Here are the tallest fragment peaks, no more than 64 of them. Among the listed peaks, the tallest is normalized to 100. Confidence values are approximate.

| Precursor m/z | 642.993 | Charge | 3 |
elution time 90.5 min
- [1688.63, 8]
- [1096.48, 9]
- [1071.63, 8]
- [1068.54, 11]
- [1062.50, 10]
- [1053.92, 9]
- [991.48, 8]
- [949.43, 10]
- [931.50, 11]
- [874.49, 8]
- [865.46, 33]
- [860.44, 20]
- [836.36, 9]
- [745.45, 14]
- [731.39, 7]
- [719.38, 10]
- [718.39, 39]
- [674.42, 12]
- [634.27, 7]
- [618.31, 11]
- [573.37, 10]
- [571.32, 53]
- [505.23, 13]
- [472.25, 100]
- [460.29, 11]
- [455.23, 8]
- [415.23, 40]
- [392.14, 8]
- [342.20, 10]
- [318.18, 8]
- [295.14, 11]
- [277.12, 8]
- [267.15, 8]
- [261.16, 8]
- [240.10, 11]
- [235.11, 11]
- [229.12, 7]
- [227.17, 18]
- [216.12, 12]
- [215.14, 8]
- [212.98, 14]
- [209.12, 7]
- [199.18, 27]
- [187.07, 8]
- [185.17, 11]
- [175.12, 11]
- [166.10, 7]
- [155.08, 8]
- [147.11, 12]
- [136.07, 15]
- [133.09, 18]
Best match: LLDFELEMAFFVGPGNK
Probability correct: 0.99
Monoisotopic mass: 1925.9597 Da
Peak labels: 147.11 y1, 261.16 y2, 318.18 y3, 415.23 y4, 472.25 y5, 571.32 y6, 718.39 y7, 865.46 y8, 227.17 b2, 342.20 b3, 618.31 b5, 731.39 b6, 860.44 b7, 991.48 b8, 455.23 y5-NH3, 199.18 a2, 155.08 int(GP), 229.12 int(LD), 267.15 int(FF-CO), 277.12 int(FE), 295.14 int(FF), 392.14 int(DFE), 505.23 int(LDFE)
Probable co-eluting peptide: TM(+15.99)VEFLEQGEATLSVVR [z=3] - 175.12 y1, 460.29 y4, 573.37 y5, 674.42 y6, 874.49 y8

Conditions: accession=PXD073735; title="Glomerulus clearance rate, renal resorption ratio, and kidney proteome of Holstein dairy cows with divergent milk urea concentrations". Source organism: Bos taurus. The sample: strain: German Holstein; material: kidney cortex and medulla; medium: total mixed ration, 15% crude protein. The protease here was trypsin. Measured on Q Exactive HF.